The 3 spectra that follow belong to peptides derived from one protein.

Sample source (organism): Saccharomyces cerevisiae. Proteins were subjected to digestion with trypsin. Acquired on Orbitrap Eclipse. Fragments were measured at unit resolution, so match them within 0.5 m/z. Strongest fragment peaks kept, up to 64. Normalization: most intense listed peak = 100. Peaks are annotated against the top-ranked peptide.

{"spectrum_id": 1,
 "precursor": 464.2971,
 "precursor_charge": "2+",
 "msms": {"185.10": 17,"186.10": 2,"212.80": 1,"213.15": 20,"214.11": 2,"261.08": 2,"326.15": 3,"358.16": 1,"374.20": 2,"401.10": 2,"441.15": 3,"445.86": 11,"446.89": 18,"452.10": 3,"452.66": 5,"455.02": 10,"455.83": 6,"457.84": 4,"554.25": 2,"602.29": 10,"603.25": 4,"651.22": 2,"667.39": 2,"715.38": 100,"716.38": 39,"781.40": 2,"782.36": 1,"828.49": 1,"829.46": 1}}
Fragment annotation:
185.10,a2
213.15,b2
261.08,y2
326.15,b3
374.20,y3
441.15,b4
455.02,precursor-H2O^2+
554.25,b5
602.29,y5
603.25,y5 isotope
667.39,b6
715.38,y6
716.38,y6 isotope
781.40,b7
Putative peptide: VIIDIINK - firm

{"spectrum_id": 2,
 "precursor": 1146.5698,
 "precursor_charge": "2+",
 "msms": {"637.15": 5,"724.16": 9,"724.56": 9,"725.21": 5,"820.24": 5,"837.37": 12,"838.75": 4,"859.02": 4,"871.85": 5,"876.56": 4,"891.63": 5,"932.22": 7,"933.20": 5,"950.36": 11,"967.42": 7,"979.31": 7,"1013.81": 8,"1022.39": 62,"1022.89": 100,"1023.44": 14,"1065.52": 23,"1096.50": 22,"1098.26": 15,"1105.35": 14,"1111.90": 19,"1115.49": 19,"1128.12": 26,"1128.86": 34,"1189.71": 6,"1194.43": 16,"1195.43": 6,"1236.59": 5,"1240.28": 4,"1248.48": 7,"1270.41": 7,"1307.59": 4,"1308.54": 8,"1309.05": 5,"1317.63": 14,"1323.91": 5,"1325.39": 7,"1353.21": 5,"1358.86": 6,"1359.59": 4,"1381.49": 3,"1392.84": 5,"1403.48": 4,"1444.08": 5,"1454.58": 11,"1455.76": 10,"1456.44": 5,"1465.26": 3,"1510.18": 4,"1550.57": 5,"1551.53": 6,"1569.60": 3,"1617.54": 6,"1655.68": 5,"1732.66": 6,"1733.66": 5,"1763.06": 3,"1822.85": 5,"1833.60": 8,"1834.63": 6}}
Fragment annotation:
637.15,y5
724.16,y6
837.37,y7
950.36,y8
967.42,b8-H2O
1022.89,y17^2+
1065.52,y9
1096.50,y18^2+
1098.26,b9
1194.43,y10
1195.43,y10 isotope
1307.59,y11
1454.58,y12
1455.76,y12 isotope
1550.57,b13-H2O
1617.54,y13
1655.68,b14
1732.66,y14
1733.66,y14 isotope
1833.60,y15
1834.63,y15 isotope
Putative peptide: TFPITDYFLEDILSDLDFK - firm

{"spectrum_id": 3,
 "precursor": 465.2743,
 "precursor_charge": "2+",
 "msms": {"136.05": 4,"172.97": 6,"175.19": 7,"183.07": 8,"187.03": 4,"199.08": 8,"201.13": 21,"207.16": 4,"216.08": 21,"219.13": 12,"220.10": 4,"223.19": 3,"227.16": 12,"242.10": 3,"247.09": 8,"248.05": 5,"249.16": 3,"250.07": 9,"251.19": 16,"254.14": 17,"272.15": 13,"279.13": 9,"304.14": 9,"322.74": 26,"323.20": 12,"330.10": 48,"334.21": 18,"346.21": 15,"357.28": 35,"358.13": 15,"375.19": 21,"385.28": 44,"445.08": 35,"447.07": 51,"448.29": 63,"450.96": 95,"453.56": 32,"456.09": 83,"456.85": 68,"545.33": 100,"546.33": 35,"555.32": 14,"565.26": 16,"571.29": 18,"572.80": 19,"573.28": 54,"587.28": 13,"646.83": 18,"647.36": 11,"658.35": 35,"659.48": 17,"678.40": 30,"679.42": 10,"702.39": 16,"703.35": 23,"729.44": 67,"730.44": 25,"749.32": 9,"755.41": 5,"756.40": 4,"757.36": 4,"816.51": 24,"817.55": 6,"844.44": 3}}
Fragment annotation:
175.19,y1
183.07,b2-H2O
201.13,b2
254.14,b3-H2O
272.15,b3
304.14,y2
375.19,y3
385.28,b4
456.09,precursor-H2O^2+
545.33,y5
546.33,y5 isotope
555.32,b6
658.35,y6
659.48,y6 isotope
729.44,y7
730.44,y7 isotope
755.41,b8
816.51,y8
817.55,y8 isotope
Putative peptide: ISAIGLAER - firm

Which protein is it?
Putative ATP-dependent RNA helicase YLR419W (YLR419W, Q06698).

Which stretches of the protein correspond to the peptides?
VIIDIINK (612-619), ISAIGLAER (665-673), TFPITDYFLEDILSDLDFK (785-803).

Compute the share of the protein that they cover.
Sequence coverage: 36/1435 residues, 3%.